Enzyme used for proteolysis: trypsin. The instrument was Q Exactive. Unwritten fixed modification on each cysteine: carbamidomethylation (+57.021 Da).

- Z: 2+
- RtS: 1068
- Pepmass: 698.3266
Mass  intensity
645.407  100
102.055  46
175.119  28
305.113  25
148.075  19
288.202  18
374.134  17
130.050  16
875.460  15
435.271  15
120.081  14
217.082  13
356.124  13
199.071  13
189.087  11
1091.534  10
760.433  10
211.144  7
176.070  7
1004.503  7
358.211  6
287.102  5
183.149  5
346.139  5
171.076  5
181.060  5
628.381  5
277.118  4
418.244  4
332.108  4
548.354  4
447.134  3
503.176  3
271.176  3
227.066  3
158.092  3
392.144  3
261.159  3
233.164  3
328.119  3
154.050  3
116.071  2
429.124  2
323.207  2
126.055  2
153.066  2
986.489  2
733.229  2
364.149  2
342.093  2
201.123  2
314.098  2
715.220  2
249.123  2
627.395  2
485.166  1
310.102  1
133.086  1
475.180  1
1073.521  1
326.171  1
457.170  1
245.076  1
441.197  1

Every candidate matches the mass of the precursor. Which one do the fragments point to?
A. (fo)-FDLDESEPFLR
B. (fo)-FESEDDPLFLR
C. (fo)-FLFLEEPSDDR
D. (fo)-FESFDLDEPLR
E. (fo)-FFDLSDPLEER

Pick B, (fo)-FESEDDPLFLR.

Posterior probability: 85%
Assignments:
102.06 Imm-E
120.08 Imm-F
148.08 a1
158.09 y1-NH3
175.12 y1
176.07 b1
183.15 internal-PL-CO
189.09 internal-ES-CO
199.07 internal-ES-H2O
211.14 internal-PL
217.08 internal-ES
227.07 internal-ED-H2O
233.16 internal-LF-CO
245.08 internal-ED
261.16 internal-LF
271.18 y2-NH3
277.12 a2
287.10 b2-H2O
288.20 y2
305.11 b2
314.10 internal-SED-H2O
323.21 y5++
326.17 internal-DPL
332.11 internal-SED
358.21 internal-PLF
364.15 a3
374.13 b3-H2O
392.14 b3
418.24 y3-NH3
435.27 y3
441.20 internal-DDPL
447.13 internal-SEDD
503.18 b4-H2O
548.35 y4
628.38 y5-NH3
645.41 y5
733.23 b6-H2O
760.43 y6
875.46 y7
986.49 y8-H2O
1004.50 y8
1073.52 y9-H2O
1091.53 y9